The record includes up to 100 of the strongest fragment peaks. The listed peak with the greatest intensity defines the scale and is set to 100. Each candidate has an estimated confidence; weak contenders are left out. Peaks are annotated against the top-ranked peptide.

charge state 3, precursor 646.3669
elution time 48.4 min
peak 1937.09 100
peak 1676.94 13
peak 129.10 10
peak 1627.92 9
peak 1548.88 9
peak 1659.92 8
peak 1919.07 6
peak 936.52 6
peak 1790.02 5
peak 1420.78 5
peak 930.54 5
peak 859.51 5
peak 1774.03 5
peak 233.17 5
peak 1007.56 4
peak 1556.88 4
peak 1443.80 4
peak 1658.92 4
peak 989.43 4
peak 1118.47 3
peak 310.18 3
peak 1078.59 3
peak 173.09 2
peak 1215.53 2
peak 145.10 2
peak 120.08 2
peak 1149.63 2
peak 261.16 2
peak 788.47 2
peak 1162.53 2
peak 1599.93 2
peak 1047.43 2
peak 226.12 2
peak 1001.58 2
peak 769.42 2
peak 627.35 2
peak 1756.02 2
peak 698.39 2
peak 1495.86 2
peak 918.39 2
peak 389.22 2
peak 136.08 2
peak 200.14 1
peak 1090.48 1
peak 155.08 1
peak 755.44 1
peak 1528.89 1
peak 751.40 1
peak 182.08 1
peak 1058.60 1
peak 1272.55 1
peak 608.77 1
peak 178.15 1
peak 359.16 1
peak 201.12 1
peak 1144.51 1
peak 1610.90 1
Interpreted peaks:
| m/z | ion |
|---|---|
| 1937.09 | prec |
| 1676.94 | y(16) |
| 1627.92 | b(16) |
| 1548.88 | y(15) |
| 1659.92 | y(16)-17 |
| 936.52 | y(8) |
| 1790.02 | y(17) |
| 1420.78 | y(14) |
| 930.54 | b(9) |
| 859.51 | b(8) |
| 233.17 | a(2) |
| 1007.56 | y(9) |
| 1556.88 | b(15) |
| 1443.80 | b(14) |
| 1658.92 | y(16)-18 |
| 310.18 | y(2) |
| 1078.59 | y(10) |
| 120.08 | imm F |
| 1149.63 | y(11) |
| 261.16 | b(2) |
| 788.47 | b(7) |
| 1599.93 | a(16) |
| 1001.58 | b(10) |
| 1756.02 | b(17) |
| 389.22 | b(3) |
| 136.08 | imm Y |
| 200.14 | internal AK |
| 1528.89 | a(15) |
| 751.40 | y(6) |
| 182.08 | y(1) |
| 1058.60 | b(11) |
| 201.12 | internal SL |
| 1610.90 | b(16)-17 |
Putative peptide: FLQKSLAAAAGKQELAKY - 0.99
PTMs: none; Molecular formula: C89H145N23O25; Theoretical neutral mass: 1936.0782 Da; Mass error: +0.3 ppm; Matched intensity: 79%; Bond coverage: 14 of 17; Order not shown by the fragments: S5-A7, Q13-E14

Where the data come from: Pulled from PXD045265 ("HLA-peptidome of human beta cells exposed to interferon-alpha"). The sample is from Homo sapiens. Sample details: strain: ECN90 beta-cell line; material: pancreatic beta cells; treatment: interferon-alpha; fraction: odd HPLC fractions pool. No protease was added before measurement. Spectrometer: Q Exactive HF.